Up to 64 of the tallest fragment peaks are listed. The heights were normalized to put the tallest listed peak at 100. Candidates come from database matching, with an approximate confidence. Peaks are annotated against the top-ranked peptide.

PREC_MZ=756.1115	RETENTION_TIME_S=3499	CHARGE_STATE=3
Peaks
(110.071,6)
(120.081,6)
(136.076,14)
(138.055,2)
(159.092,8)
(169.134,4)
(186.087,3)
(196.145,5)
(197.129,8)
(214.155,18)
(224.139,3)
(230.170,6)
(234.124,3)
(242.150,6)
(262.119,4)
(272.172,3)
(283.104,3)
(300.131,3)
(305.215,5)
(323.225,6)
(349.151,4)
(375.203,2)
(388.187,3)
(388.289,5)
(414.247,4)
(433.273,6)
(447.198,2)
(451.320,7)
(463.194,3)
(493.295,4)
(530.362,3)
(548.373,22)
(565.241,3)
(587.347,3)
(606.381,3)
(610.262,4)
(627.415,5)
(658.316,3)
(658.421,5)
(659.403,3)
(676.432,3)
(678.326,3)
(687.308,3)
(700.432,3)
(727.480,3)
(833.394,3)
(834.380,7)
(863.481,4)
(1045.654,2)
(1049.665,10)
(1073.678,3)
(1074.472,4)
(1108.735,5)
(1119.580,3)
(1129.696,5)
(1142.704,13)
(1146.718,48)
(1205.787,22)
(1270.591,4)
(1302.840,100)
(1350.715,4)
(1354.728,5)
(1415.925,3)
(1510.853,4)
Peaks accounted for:
ion	m/z
y1 +K[+304.2071]	451.320
y2 +P	548.373
y3 +Q	676.432
y4 +K[+304.2071]	1108.735
y5 +P	1205.787
y6 +P	1302.840
y7 +I	1415.925
b2 +QI	242.150
y2-H2O	530.362
y3-H2O	658.421
y3-NH3	659.403
b2-H2O	224.139
b3-NH3	388.187
b6-NH3	687.308
b7-H2O	833.394
b7-NH3	834.380
a2	214.155
internal-GQ	186.087
internal-NF-CO	234.124
internal-NF	262.119
internal-GQN	300.131
internal-YGQ	349.151
internal-NFI	375.203
internal-GQNF	447.198
internal-YGQN	463.194
internal-PPK[+304.2071]	627.415
imm F	120.081
imm Y	136.076
intact tag	305.215
Suggested sequence: QIYGQNFIPPK[+304.2071]QPK[+304.2071]
Estimated confidence: 99%
PTMs: a TMTpro tag on K11 and a TMTpro tag on K14 | Chemical formula: C94[13C]14H170N22[15N]4O26 | Cleavages seen: 8 of 13 | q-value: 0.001 | Protein: Plasma membrane calcium-transporting ATPase 3 (Atp2b3, Q64568) | Location: 83-96 | Taxon: Rattus norvegicus | Neutral mass: 2265.313 Da

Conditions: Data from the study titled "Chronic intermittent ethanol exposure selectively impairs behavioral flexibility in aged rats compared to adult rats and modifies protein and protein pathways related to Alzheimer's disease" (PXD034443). The sample originates from Rattus norvegicus. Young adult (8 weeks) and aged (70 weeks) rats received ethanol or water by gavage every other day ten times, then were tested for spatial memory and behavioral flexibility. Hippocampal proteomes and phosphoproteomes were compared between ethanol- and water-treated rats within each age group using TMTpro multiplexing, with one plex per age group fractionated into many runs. Conditions of this sample: material: hippocampus; time: young adult (8 weeks old at start); tmt mix: ethanol gavage and water gavage rats; fraction: 11. Proteins were proteolysed with trypsin. The peptides were measured on Q Exactive HF.